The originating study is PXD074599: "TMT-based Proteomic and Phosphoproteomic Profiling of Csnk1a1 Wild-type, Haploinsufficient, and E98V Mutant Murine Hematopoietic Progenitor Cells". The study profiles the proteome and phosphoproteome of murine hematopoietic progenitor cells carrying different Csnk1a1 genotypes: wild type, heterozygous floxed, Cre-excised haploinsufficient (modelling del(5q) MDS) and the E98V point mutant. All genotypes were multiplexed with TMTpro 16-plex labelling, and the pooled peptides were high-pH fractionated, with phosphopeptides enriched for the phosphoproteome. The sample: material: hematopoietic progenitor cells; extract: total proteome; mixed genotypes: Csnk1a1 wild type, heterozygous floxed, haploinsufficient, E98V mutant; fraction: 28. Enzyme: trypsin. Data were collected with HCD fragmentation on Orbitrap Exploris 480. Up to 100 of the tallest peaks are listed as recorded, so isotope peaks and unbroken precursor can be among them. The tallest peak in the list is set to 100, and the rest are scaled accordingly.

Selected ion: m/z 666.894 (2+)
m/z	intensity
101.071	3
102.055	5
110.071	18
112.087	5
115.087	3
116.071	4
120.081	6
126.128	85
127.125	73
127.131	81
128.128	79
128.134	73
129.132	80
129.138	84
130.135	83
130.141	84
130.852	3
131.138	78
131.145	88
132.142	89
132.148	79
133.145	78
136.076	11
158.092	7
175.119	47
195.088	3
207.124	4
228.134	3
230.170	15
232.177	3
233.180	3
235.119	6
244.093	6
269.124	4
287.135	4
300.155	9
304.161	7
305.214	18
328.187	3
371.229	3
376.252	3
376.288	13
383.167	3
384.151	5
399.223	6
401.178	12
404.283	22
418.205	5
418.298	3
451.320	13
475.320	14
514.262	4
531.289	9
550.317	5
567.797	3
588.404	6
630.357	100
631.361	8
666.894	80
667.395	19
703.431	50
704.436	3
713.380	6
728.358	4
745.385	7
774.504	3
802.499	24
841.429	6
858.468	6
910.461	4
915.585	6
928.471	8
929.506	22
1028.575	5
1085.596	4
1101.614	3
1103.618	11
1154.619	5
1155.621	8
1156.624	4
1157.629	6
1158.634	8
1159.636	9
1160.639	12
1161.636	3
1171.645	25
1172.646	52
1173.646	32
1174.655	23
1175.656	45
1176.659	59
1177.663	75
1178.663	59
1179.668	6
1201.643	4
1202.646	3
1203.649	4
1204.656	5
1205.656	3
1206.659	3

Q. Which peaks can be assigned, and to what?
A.
| m/z | ion |
|---|---|
| 175.119 | y1 +R |
| 304.161 | y2 +E |
| 418.205 | y3 +N |
| 531.289 | y4 +L |
| 630.357 | y5 +V |
| 745.385 | y6 +D |
| 858.468 | y7 +L |
| 929.506 | y8 +A |
| 404.283 | b1 +[TMTpro]-V |
| 475.320 | b2 +A |
| 588.404 | b3 +L |
| 703.431 | b4 +D |
| 802.499 | b5 +V |
| 915.585 | b6 +L |
| 158.092 | y1-17 |
| 287.135 | y2-17 |
| 401.178 | y3-17 |
| 514.262 | y4-17 |
| 728.358 | y6-17 |
| 376.288 | a1 |
| 774.504 | a5 |
| 666.894 | precursor(2+) |
| 300.155 | ALD internal |
| 328.187 | LDV internal |
| 399.223 | ALDV internal |
| 102.055 | immonium E |
| 112.087 | immonium R-17 |
| 305.214 | whole tag |
| 126.128 | tag reporter |
| 127.125 | tag reporter |
| 127.131 | tag reporter |
| 128.128 | tag reporter |
| 128.134 | tag reporter |
| 129.132 | tag reporter |
| 129.138 | tag reporter |
| 130.135 | tag reporter |
| 130.141 | tag reporter |
| 131.138 | tag reporter |
| 131.145 | tag reporter |
| 132.142 | tag reporter |
| 132.148 | tag reporter |
| 133.145 | tag reporter |
| 631.361 | y5+i |
| 667.395 | precursor(2+)+i |
| 704.436 | b4+i |

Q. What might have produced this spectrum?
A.
1) [TMTpro]-VALDVLNER, probability 99%